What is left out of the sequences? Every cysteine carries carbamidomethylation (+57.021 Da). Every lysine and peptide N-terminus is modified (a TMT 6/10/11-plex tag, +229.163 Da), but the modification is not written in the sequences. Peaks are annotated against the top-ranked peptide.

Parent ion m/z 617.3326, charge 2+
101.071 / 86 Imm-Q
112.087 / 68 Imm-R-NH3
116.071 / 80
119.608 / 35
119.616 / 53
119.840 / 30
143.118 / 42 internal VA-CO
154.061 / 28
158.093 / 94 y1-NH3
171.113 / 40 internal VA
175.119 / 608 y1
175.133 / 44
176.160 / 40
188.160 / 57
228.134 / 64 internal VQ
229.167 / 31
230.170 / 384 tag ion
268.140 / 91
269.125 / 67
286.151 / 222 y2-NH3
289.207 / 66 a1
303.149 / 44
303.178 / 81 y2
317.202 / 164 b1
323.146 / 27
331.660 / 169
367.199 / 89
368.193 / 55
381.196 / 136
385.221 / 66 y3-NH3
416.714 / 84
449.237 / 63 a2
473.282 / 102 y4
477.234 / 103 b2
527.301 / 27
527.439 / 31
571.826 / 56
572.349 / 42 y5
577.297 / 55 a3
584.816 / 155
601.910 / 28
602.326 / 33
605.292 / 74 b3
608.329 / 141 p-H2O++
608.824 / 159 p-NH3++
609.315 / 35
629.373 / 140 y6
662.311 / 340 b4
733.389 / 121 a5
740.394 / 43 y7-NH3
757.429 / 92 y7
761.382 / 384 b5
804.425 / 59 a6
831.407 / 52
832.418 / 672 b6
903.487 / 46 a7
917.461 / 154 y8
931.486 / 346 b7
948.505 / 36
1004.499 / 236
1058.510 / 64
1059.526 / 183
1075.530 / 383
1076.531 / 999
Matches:
#1 SCQGVAVQR (prob. 0.99)
Intensity explained: 60% | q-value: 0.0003 | Protein match: Mitochondrial amidoxime reducing component 1 (MTARC1, F1NXH1) | Species: Gallus gallus | Order taken from the database: none

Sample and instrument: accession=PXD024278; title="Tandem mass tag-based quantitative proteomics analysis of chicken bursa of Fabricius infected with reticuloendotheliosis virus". The sample originates from Gallus gallus. Sample conditions: strain: specific-pathogen-free chicken; material: bursa of Fabricius; fraction: 5. The digest was prepared with trypsin. Acquisition: HCD on Q Exactive Plus.